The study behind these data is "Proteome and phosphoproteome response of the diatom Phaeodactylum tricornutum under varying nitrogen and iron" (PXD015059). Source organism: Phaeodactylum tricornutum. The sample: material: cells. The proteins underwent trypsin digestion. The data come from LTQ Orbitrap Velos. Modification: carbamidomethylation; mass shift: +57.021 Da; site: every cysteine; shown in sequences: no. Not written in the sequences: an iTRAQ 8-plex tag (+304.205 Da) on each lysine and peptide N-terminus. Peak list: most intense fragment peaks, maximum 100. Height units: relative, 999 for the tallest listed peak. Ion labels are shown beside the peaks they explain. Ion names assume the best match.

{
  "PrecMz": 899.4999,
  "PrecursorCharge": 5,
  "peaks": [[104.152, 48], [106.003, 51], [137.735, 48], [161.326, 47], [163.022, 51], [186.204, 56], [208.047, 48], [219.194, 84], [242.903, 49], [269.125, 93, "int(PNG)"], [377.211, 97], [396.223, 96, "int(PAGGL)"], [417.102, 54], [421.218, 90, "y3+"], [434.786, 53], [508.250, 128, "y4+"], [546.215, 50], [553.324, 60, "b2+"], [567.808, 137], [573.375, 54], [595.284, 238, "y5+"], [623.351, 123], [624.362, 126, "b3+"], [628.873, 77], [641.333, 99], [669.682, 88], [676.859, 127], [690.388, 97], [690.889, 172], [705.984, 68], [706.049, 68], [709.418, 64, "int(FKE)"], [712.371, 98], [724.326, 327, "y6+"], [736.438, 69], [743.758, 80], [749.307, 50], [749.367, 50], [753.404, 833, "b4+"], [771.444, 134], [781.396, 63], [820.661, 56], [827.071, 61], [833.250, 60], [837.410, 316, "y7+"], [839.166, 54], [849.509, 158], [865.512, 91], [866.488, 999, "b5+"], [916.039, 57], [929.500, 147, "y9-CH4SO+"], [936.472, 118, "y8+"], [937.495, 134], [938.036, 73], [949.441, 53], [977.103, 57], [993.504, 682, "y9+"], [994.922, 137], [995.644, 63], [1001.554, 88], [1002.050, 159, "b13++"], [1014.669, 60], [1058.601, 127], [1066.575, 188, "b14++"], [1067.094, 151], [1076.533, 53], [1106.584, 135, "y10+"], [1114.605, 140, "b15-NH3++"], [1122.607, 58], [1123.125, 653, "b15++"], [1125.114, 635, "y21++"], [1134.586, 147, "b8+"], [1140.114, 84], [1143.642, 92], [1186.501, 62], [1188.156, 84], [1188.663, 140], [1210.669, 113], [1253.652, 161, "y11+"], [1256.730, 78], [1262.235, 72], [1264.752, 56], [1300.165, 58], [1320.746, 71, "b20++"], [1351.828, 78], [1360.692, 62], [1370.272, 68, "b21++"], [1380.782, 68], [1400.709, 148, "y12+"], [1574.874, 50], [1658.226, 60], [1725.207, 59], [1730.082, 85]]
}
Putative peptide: TFAEIPNGFAAFKEIPAGGLVQLLFFIGVLESSVM[Oxidation]R
Chance of being right: 0.99
Formula: C197[13C]14H330N48[15N]2O55S; Monoisotopic mass: 4492.4694 Da; Precursor mass error: -1.4 ppm; Share of listed intensity explained: 56%; Bonds covered: 20 of 35; Precursor neutral mass: 4492.463 Da